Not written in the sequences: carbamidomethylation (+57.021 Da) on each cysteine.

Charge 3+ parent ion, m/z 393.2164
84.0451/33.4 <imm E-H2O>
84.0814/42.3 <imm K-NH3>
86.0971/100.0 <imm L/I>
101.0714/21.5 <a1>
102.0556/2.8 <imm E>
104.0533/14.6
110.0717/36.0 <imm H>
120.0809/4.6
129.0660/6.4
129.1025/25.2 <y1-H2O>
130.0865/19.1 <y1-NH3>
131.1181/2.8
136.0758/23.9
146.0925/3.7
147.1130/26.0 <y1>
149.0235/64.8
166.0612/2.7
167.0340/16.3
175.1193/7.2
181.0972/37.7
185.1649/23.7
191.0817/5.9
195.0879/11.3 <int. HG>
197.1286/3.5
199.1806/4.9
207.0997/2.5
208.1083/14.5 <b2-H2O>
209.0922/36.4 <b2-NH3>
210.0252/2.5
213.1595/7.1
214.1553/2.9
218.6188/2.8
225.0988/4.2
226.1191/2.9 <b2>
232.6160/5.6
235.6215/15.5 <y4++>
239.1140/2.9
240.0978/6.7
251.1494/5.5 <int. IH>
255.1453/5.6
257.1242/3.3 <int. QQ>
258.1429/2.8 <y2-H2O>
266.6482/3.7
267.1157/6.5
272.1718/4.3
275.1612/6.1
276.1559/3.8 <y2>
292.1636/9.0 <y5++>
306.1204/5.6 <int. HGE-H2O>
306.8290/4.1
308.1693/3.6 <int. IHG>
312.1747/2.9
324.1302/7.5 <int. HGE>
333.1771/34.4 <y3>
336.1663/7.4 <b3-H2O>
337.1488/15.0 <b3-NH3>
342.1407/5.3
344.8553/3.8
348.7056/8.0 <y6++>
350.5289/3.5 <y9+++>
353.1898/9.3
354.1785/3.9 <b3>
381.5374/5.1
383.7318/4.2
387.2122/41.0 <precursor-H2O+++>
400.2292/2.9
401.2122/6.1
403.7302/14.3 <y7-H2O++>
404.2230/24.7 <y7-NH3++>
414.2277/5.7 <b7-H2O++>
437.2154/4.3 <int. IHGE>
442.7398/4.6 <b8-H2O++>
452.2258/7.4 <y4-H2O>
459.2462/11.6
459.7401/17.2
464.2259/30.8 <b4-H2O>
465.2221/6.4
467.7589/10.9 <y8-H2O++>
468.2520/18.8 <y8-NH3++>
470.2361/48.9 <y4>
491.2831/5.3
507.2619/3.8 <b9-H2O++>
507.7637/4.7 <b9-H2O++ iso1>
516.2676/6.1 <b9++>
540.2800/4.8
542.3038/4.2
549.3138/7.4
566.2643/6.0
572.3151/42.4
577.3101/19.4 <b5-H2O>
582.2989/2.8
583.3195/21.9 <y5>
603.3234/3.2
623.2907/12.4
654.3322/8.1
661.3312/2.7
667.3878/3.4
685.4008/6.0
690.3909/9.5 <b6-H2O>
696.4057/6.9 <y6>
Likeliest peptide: QPQQIIHGEK
Confidence: almost certain, 99%
Modified residues: none
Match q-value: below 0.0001
From protein: Integrin alpha-3 (Itga3, Q62470)
Position in protein: 413-422
Precursor neutral mass: 1176.627 Da
Residues the ladder does not order: none

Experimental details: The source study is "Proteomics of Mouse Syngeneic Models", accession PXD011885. The sample was sourced from Mus musculus. Enzyme used for proteolysis: trypsin. Fragmentation: HCD; instrument: Q Exactive.